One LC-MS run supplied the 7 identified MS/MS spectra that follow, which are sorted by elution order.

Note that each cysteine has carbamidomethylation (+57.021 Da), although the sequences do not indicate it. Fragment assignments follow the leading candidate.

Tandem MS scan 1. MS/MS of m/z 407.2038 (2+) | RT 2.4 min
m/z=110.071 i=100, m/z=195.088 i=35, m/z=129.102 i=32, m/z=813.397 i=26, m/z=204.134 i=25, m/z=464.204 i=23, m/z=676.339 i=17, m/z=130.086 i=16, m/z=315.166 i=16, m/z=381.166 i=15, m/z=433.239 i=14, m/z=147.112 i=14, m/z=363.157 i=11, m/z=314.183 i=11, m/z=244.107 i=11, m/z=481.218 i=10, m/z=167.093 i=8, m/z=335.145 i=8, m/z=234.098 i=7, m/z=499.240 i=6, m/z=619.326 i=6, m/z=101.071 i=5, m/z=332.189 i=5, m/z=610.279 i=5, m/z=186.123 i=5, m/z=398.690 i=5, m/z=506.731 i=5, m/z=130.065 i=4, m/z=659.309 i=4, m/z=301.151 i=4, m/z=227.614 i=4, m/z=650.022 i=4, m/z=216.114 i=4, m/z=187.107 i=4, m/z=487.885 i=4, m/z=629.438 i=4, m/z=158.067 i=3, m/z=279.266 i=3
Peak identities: 101.071 imm(Q); 110.071 imm(H); 129.102 y1-H2O; 130.086 y1-NH3; 147.112 y1; 167.093 a2; 186.123 y2-H2O; 187.107 y2-NH3; 195.088 b2; 204.134 y2; 216.114 int. GW-CO; 244.107 int. GW; 314.183 y3-H2O; 315.166 y3-NH3; 332.189 y3; 363.157 b3-H2O; 381.166 b3; 398.690 parent-NH3++; 433.239 y4; 464.204 b4-H2O; 659.309 y6-NH3; 676.339 y6; 813.397 parent
Sequence: HGWTQGK
Match confidence: 0.99
Elemental formula: C36H52N12O10
Precursor error: +0.1 ppm

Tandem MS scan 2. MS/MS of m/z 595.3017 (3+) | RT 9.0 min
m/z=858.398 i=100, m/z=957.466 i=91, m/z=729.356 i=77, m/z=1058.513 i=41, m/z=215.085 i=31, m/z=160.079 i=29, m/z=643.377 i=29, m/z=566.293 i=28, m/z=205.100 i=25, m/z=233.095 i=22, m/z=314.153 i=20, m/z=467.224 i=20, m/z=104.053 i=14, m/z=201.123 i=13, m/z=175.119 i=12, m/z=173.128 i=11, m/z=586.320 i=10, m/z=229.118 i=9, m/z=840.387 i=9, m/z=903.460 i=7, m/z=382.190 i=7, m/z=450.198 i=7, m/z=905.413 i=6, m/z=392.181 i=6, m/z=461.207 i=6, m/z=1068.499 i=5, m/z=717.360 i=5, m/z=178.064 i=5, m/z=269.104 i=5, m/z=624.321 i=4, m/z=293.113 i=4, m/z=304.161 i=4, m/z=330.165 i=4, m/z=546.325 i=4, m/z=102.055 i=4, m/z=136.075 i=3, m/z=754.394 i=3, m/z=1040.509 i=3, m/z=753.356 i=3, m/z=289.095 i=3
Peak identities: 102.055 imm(E); 104.053 imm(M); 201.123 y2-NH3; 269.104 b2; 382.190 b3; 546.325 y5; 624.321 b5; 643.377 y6; 753.356 b6
Sequence: MHILEETSAEPSLQAK
Match confidence: 0.90
Elemental formula: C76H126N20O27S
Precursor error: +0.6 ppm
Likely co-fragmented peptide: MTVEYVYER, charge 2, m/z 595.28; its peaks: 175.119 y1; 233.095 b2; 304.161 y2; 461.207 b4; 467.224 y3; 566.293 y4; 729.356 y5; 858.398 y6; 957.466 y7; 1058.513 y8

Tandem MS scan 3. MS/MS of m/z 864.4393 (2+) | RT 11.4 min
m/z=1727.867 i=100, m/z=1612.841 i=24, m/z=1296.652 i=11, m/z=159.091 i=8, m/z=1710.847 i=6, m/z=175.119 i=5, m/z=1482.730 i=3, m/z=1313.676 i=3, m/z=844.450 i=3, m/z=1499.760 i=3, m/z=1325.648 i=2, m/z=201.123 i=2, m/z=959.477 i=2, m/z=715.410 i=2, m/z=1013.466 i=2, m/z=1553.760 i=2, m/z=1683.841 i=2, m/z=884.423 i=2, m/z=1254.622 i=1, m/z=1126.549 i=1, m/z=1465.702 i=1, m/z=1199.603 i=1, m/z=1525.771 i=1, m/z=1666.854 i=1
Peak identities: 159.091 imm(W); 175.119 y1; 201.123 a2; 715.410 y6; 844.450 y7; 884.423 b7; 959.477 y8; 1013.466 b8; 1126.549 b9; 1199.603 y10-NH3; 1296.652 y11-NH3; 1313.676 y11; 1325.648 b11; 1482.730 y12-NH3; 1499.760 y12; 1525.771 a13; 1553.760 b13; 1612.841 y13; 1727.867 parent
Sequence: DIWPTRDEIQAVER
Match confidence: 0.99
Elemental formula: C75H118N22O25
Precursor error: +0.1 ppm

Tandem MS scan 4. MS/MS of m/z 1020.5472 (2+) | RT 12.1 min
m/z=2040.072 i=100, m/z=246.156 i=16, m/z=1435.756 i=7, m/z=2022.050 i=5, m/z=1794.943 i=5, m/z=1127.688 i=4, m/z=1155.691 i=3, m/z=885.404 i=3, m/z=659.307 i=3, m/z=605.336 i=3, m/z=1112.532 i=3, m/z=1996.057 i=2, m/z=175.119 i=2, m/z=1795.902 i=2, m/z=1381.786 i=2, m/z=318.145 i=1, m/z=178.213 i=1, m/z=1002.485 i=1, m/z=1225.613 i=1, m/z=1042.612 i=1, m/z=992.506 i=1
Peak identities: 175.119 y1; 246.156 y2; 318.145 b3-H2O; 605.336 b5; 659.307 y7; 885.404 y9; 1042.612 b10; 1112.532 y12; 1127.688 a11; 1155.691 b11; 1225.613 y13; 1381.786 b13; 1435.756 y15; 1794.943 b18
Sequence: FTSLRPLLGGIPESGGPDAR
Match confidence: 0.90
Elemental formula: C90H146N26O28
Precursor error: -0.1 ppm

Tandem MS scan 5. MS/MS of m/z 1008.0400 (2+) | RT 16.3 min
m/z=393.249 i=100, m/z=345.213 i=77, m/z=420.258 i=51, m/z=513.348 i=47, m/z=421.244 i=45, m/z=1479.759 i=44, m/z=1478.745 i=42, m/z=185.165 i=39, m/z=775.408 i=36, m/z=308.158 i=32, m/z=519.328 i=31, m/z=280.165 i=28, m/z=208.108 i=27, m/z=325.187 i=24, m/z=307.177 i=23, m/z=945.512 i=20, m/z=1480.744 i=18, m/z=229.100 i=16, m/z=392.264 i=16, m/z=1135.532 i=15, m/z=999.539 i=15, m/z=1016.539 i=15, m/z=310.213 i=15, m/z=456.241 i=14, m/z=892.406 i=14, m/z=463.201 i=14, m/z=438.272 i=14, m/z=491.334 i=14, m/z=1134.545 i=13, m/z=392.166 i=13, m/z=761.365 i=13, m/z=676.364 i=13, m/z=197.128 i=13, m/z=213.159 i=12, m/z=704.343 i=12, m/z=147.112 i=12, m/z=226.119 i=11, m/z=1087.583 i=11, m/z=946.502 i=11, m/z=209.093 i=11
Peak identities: 147.112 y1; 185.165 int. VI-CO; 197.128 int. PV; 208.108 b2-H2O; 209.093 b2-NH3; 213.159 int. VI; 226.119 b2; 229.100 int. PM; 307.177 b3-H2O; 308.158 b3-NH3; 310.213 int. PVI; 325.187 b3; 345.213 y3; 392.166 int. PMY; 420.258 b4-H2O; 421.244 b4-NH3; 438.272 b4; 456.241 y4-H2O; 463.201 int. PMYA; 519.328 b5-H2O; 775.408 y7; 945.512 y9; 999.539 b9; 1016.539 y10; 1087.583 y11; 1478.745 y14; 1479.759 y14 13C
Sequence: QPVIVPMYAAGLGMLEPTK
Match confidence: 0.99
Elemental formula: C92H151N21O25S2
Precursor error: +1.1 ppm

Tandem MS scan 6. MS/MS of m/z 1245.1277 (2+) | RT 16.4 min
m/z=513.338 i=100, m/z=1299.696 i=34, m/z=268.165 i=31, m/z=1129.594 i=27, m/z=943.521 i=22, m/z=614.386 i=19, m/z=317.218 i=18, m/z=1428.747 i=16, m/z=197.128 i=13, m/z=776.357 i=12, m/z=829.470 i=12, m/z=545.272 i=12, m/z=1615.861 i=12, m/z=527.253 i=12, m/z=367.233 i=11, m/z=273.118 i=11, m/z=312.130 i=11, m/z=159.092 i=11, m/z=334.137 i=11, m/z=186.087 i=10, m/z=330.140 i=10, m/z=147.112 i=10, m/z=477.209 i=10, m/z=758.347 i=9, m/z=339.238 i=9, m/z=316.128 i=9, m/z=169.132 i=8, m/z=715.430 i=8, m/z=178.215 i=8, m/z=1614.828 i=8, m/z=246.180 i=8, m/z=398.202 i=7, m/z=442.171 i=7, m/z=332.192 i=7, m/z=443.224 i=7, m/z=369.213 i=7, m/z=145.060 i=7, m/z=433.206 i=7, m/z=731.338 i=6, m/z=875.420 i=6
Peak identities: 145.060 int. GS; 147.112 y1; 159.092 imm(W); 169.132 int. PV-CO; 186.087 int. GQ; 197.128 int. PV; 246.180 y2; 268.165 int. PVA; 273.118 int. SGQ; 312.130 int. NNT-H2O; 316.128 int. WE; 317.218 y3; 330.140 int. NNT; 334.137 int. FGE; 367.233 int. PVAV; 369.213 int. TPVA; 433.206 int. FGEV; 443.224 b5; 513.338 y5; 614.386 y6; 715.430 y7; 758.347 b8-H2O; 776.357 b8; 829.470 y8; 875.420 b9; 943.521 y9; 1129.594 y10; 1299.696 y12; 1428.747 y13; 1614.828 y14
Sequence: LGSGQFGEVWEGLWNNTTPVAVK
Match confidence: 0.99
Elemental formula: C114H169N29O34
Precursor error: +0.9 ppm

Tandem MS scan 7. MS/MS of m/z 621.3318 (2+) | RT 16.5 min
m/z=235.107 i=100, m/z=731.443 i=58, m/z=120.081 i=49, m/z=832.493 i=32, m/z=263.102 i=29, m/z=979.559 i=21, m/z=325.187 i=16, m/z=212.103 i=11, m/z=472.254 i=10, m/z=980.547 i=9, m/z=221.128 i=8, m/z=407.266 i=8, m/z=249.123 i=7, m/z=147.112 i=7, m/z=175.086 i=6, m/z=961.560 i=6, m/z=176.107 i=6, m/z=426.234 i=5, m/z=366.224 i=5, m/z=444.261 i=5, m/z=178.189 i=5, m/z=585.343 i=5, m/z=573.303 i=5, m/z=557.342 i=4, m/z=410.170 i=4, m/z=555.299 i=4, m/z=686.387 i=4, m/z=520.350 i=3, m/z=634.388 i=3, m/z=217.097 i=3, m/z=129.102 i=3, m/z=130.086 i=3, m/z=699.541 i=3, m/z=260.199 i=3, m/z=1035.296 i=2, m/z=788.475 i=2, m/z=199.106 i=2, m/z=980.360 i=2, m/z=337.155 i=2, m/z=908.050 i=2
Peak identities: 120.081 imm(F); 129.102 y1-H2O; 130.086 y1-NH3; 147.112 y1; 199.106 int. TP; 212.103 int. PN; 221.128 int. FT-CO; 235.107 a2; 249.123 int. FT; 260.199 y2; 263.102 b2; 325.187 int. PNL; 366.224 y6++; 407.266 y3; 410.170 b3; 426.234 int. TPNL; 472.254 int. PNLF; 520.350 y4; 555.299 y9-NH3++; 634.388 y5; 731.443 y6; 832.493 y7; 961.560 y8-H2O; 979.559 y8
Sequence: DFFTPNLFLK
Match confidence: 0.99
Elemental formula: C62H88N12O15
Precursor error: -0.1 ppm

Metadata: Proteolysis: trypsin. Measurements were performed with Orbitrap Fusion Lumos as the instrument.